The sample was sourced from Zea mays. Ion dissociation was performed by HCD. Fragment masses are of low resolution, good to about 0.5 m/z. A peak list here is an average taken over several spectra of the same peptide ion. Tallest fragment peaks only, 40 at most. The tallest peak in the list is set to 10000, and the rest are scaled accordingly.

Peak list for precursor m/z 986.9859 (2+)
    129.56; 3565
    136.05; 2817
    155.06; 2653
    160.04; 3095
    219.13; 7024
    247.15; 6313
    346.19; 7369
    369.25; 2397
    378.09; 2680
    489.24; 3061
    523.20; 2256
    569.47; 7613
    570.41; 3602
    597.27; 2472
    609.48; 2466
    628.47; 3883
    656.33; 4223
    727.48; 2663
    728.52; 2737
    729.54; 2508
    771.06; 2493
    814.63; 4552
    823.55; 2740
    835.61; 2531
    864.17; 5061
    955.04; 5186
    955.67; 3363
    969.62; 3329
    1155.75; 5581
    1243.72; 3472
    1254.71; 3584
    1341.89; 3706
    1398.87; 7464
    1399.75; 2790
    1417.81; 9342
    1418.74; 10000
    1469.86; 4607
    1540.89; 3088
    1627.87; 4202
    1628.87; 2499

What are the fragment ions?
219.13 [a2] | 247.15 [b2] | 346.19 [b3] | 489.24 [y4] | 771.06 [y15²⁺] | 814.63 [y16²⁺] | 864.17 [y17²⁺] | 1155.75 [y10] | 1254.71 [y11] | 1341.89 [y12] | 1398.87 [y13] | 1399.75 [y13 M+1] | 1469.86 [y14] | 1540.89 [y15] | 1627.87 [y16] | 1628.87 [y16 M+1]

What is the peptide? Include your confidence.
1) M[Oxidation]VVSAAGSVSHDEVVDQVK [firm, 99%]